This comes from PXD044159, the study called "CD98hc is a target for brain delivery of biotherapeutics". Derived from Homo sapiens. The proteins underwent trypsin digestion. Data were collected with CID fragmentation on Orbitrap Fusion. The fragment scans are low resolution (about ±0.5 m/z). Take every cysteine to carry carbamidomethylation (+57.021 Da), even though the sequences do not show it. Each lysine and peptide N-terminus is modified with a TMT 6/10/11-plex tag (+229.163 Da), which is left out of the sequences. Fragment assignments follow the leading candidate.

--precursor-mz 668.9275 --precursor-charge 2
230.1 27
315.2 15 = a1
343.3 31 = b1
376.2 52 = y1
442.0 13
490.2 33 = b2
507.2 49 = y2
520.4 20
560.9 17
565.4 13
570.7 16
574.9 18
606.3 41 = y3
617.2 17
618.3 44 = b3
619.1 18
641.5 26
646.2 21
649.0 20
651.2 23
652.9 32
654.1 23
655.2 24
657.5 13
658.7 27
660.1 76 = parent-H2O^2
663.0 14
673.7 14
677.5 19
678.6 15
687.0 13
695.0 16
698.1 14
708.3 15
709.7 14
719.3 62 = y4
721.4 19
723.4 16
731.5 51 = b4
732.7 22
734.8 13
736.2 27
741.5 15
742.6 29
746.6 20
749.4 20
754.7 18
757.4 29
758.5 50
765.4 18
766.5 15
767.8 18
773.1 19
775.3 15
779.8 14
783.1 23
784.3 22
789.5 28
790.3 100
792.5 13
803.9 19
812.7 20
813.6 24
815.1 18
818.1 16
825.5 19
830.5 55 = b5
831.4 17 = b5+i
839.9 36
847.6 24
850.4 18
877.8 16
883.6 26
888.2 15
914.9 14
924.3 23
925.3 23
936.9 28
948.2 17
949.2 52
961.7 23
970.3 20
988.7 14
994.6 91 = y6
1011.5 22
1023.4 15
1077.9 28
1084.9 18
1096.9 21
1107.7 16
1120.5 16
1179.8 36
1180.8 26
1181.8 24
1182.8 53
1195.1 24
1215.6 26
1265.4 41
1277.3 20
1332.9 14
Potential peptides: {"LFQLVMK": "99%"}
Monoisotopic mass: 1335.8354 Da
Error: +3.8 ppm
Intensity explained: 24%
From protein: WD repeat-containing protein 47 (WDR47, O94967)
Residues: 194-200
Protein's organism: Homo sapiens
Measured neutral mass: 1335.840 Da
Order not shown by the fragments: none